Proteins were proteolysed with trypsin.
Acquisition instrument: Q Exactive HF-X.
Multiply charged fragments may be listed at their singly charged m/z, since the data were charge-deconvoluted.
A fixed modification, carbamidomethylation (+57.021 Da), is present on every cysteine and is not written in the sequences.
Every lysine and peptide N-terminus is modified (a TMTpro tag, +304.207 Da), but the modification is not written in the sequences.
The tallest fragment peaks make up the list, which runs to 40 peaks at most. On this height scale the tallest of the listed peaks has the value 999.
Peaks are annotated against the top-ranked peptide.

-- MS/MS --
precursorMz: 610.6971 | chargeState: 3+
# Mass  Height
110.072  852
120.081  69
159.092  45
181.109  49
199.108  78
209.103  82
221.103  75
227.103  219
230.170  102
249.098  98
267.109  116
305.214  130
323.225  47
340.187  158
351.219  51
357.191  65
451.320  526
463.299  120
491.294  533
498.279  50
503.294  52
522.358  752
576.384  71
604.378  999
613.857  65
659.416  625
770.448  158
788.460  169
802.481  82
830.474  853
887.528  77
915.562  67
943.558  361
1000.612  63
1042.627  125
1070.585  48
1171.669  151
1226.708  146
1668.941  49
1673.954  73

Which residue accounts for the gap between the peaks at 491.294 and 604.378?
A residue mass of 113.084, that of leucine or isoleucine (L/I), matches the observed gap of 113.084.

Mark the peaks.
- 451.32: y1+ +K
- 522.36: y2+ +A
- 659.42: y3+ +H
- 788.46: y4+ +E
- 887.53: y5+ +V
- 1000.61: y6+ +L
- 1226.71: y8+ +PE
- 613.86: y8++
- 491.29: b1+ +W
- 604.38: b2+ +L
- 830.47: b4+ +PE
- 943.56: b5+ +L
- 1042.63: b6+ +V
- 1171.67: b7+ +E
- 770.45: y4-H2O+
- 463.30: a1+
- 576.38: a2+
- 802.48: a4+
- 915.56: a5+
- 181.11: int(HA-CO)
- 199.11: int(PE-CO)
- 209.10: int(HA)
- 227.10: int(PE)
- 249.10: int(EH-H2O)
- 267.11: int(EH)
- 340.19: int(LPE)
- 110.07: Imm-H
- 159.09: Imm-W
- 305.21: tag ion

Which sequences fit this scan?
WLPELVEHAK (0.99)

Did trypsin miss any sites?
No, none.